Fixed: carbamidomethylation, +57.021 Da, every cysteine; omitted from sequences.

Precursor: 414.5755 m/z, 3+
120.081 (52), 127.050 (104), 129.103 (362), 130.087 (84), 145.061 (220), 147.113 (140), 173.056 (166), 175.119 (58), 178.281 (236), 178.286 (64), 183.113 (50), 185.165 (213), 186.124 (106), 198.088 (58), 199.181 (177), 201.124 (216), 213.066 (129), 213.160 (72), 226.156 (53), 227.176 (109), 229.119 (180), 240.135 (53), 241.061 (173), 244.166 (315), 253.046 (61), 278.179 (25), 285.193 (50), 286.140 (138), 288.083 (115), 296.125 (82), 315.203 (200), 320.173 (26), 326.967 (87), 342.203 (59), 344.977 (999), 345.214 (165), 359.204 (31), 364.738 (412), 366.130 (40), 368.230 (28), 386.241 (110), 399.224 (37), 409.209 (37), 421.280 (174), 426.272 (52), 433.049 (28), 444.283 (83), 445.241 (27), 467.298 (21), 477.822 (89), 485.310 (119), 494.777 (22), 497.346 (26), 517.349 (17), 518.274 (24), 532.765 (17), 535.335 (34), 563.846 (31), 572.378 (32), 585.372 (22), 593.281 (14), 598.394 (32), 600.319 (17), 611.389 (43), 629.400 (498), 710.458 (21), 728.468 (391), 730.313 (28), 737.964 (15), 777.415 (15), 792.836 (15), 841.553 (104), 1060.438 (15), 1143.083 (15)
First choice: DGDLLVGKVTPK, probability 0.50; alternatively DGDILVGKVTPK, probability 0.50
These differ only by I and L, which have the same mass.
Neutral mass: 1240.705 Da
Ions assigned, taking the likeliest candidate:
- 147.11: y1 +K
- 244.17: y2 +P
- 345.21: y3 +T
- 444.28: y4 +V
- 572.38: y5 +K
- 629.40: y6 +G
- 315.20: y6^2
- 728.47: y7 +V
- 364.74: y7^2
- 841.55: y8 +L
- 421.28: y8^2
- 477.82: y9^2 +L
- 535.34: y10^2 +D
- 563.85: y11^2 +G
- 173.06: b2 +DG
- 288.08: b3 +D
- 129.10: y1-H2O
- 130.09: y1-NH3
- 226.16: y2-H2O
- 426.27: y4-H2O
- 278.18: y5-NH3^2
- 611.39: y6-H2O
- 710.46: y7-H2O
- 145.06: a2
- 183.11: int VT-H2O
- 185.17: int LV-CO
- 186.12: int GK
- 199.18: int LL-CO
- 201.12: int VT
- 213.16: int LV
- 227.18: int LL
- 229.12: int DL
- 285.19: int VGK
- 286.14: int GDL
- 342.20: int DLL
- 386.24: int GKVT
- 399.22: int GDLL

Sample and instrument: Crosslinking mass spectrometry was used to probe how binding of the delta subunit and HelD reshapes Bacillus subtilis RNA polymerase. RNAP purified from a helD/rpoE deletion strain was assembled alone, with delta, with HelD, or with both. Each complex was crosslinked with sulfo-SDA and analysed unfractionated and as size-exclusion fractions enriched for crosslinked peptides. Sulfo-SDA photo-crosslinking, SDS-PAGE band excision, in-gel digestion, StageTip desalting; 10% injected directly, 90% SEC-fractionated (Superdex Peptide); C18 nanoLC, Orbitrap Fusion Lumos DDA, HCD, charge 3-7+. The sample: organism: Bacillus subtilis; material: purified RNA polymerase complex; genotype: RNAP from helD and rpoE (delta) deletion strain; treatment: HelD added; extract: SEC-enriched crosslinked peptides; fraction: SEC fraction 9. Digestion: trypsin. Data were collected on Orbitrap Fusion Lumos.